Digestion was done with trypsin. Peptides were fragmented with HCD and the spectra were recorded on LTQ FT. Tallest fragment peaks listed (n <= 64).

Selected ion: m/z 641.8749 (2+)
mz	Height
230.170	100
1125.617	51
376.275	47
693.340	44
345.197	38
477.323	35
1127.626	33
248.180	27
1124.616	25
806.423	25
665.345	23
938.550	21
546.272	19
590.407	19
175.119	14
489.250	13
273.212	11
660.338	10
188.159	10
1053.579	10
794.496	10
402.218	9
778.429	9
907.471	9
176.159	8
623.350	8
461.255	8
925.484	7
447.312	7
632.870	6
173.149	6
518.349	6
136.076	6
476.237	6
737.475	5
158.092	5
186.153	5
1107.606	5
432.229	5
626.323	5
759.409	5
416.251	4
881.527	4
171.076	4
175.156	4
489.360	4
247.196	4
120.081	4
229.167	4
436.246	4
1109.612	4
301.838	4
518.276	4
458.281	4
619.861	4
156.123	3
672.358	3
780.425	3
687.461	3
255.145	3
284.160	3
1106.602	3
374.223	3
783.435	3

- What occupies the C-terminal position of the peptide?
  K = lysine.

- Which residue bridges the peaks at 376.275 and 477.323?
  The gap equals 101.048 and corresponds to threonine (T), which has a residue mass of 101.048.

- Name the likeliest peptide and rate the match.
  [TMT6plex]-DGSGFITK[TMT6plex]
Confidence in the match: almost certain
Also possible: none close

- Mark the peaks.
  120.081 = Imm-F | 230.170 = tag ion | 345.197 = b1 | 374.223 = a2 | 376.275 = y1 | 402.218 = b2 | 461.255 = a3 | 477.323 = y2 | 489.250 = b3 | 518.276 = a4 | 546.272 = b4 | 590.407 = y3 | 632.870 = prec-18^2 | 665.345 = a5 | 693.340 = b5 | 737.475 = y4 | 778.429 = a6 | 794.496 = y5 | 806.423 = b6 | 881.527 = y6 | 907.471 = b7 | 938.550 = y7

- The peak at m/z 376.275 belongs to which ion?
  What appears at m/z 376.275 is y1, namely the last residue (K), charge 1+.

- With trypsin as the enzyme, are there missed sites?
  Missed cleavages: none.

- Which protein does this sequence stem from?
  Calmodulin-like protein 3 (A0A565DC68), residues 236 to 243.